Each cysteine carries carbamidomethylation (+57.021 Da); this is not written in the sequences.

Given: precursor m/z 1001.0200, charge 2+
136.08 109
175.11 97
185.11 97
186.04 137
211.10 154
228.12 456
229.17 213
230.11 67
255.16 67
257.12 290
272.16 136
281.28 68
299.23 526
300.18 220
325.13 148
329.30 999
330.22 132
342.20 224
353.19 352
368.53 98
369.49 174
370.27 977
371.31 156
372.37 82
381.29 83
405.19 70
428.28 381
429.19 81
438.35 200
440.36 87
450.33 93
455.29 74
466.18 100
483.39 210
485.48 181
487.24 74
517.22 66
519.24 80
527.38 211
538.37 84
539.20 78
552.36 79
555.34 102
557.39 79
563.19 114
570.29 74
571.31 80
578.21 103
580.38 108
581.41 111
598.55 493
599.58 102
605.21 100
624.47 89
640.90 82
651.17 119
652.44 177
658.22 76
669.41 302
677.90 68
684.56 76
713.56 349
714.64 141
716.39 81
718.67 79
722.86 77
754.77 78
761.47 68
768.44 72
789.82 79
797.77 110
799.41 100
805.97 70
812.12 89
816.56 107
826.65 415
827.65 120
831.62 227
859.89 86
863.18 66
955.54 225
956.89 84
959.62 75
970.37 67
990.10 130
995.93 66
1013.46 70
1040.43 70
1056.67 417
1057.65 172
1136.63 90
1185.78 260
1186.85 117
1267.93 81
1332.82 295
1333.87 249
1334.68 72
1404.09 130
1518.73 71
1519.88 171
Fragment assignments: y1 +R (175.11); y2 +P (272.16); y3 +G (329.30); y4 +V (428.28); y5 +V (527.38); y7 +DA (713.56); y8 +L (826.65); y9 +E (955.54); y10 +T (1056.67); y11 +E (1185.78); y12 +F (1332.82); y14 +DA (1518.73); b2 +LN (228.12); b3 +A (299.23); b4 +A (370.27); b5 +L (483.39); b7 +DA (669.41); b8 +F (816.56); y2-NH3 (255.16); b2-NH3 (211.10); b3-H2O (281.28); b4-NH3 (353.19); b5-NH3 (466.18); b7-NH3 (652.44); b8-NH3 (799.41); a4 (342.20); a5 (455.29); a6 (570.29); b6-H2O or y6-H2O (580.38); b6-NH3 or y6-NH3 (581.41); y6 or b6 (598.55); b4 isotope (371.31); y4 isotope (429.19); y7 isotope (714.64); y8 isotope (827.65); y10 isotope (1057.65); y11 isotope (1186.85); y12 isotope (1333.87)
Top hit: LNAALDAFETELDAVVGPR (0.99)
Modifications: none | Chemical formula: C88H141N23O30 | Mass error: +2.0 ppm | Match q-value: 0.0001 | Residues the ladder does not order: L1-N2, D6-A7, D13-A14

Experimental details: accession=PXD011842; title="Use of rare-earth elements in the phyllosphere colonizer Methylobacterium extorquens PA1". Sample from Methylorubrum extorquens PA1. Sample conditions: strain: PA1; material: bacterial cells. For digestion, trypsin was used. MS/MS on Orbitrap Fusion, fragmentation by HCD. Low-resolution MS/MS; allow 0.5 m/z on fragment masses.